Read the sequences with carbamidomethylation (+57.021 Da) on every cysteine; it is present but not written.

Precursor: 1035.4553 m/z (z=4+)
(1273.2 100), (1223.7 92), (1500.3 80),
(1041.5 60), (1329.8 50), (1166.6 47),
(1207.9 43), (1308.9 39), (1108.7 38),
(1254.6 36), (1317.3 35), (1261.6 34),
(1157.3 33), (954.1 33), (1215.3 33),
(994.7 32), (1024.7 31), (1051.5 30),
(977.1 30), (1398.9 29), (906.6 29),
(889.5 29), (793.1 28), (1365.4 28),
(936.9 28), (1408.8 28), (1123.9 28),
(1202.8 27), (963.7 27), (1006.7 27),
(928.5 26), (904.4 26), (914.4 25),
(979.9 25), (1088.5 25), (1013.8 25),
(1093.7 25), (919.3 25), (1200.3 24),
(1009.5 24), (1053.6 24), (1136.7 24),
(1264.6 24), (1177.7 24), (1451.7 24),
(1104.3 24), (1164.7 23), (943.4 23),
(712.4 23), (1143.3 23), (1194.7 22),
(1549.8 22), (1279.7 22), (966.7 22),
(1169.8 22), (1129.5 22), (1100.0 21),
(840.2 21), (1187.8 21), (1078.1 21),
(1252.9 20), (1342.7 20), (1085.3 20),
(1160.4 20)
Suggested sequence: SGSFIQECREDYYSGGRLPSQESYSDVSNQSFSESR, probable
Mods: only the fixed ones
Elemental formula: C173H256N50O67S
Monoisotopic mass: 4137.7883 Da
Mass error: +0.9 ppm
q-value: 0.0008
Observed mass: 4137.792 Da
Ion assignments: 712.4: y6, 840.2: y7, 1041.5: y9, 1342.7: y12, 1252.9: y23++, 1254.6: y32+++, 1194.7: b10, 1053.6: b18++, 1500.3: b26++, 1549.8: b27++, 1136.7: b20-H2O++

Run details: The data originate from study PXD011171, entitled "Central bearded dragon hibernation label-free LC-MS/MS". Source species: Pogona vitticeps. The study profiles transcriptome and proteome changes across the hibernation season in a reptile, the central bearded dragon. Brain, heart and skeletal muscle were taken from three male animals per time point; proteomics compared late hibernation with 2 months post-arousal using label-free quantification. The protease used was trypsin. Acquired on Orbitrap Fusion Lumos. Expect fragment mass errors of up to 0.5 m/z.